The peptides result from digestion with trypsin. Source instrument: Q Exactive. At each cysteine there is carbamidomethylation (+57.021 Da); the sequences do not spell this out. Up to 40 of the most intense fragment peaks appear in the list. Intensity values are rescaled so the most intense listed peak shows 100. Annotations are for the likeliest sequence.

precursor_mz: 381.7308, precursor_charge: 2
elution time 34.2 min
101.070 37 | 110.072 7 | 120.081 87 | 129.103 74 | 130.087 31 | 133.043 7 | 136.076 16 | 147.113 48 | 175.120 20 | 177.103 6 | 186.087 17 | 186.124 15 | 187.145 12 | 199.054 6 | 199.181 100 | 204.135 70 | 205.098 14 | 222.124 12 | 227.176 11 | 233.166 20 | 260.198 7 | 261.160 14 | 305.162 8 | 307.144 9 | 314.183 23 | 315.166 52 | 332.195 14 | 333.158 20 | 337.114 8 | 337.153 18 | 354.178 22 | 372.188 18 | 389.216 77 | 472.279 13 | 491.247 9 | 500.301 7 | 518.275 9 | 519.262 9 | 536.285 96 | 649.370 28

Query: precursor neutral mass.
In daltons, 761.447, from (m/z − 1.00728) × 2.

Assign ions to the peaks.
147.11 [y1]; 204.14 [y2]; 332.20 [y3]; 389.22 [y4]; 536.29 [y5]; 649.37 [y6]; 227.18 [b2]; 129.10 [y1-H2O]; 130.09 [y1-NH3]; 186.12 [y2-H2O]; 314.18 [y3-H2O]; 315.17 [y3-NH3]; 372.19 [y4-NH3]; 519.26 [y5-NH3]; 199.18 [a2]; 177.10 [internal FG-CO]; 186.09 [internal GQ]; 205.10 [internal FG]; 233.17 [internal LF-CO]; 261.16 [internal LF]; 333.16 [internal FGQ]; 101.07 [imm Q]; 120.08 [imm F]

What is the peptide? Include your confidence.
ILFGQGK
Assignment confidence: confident, 99%

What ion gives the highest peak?
The m/z 199.181 peak is a2, meaning the first 2 residues (IL), charge 1+, minus CO.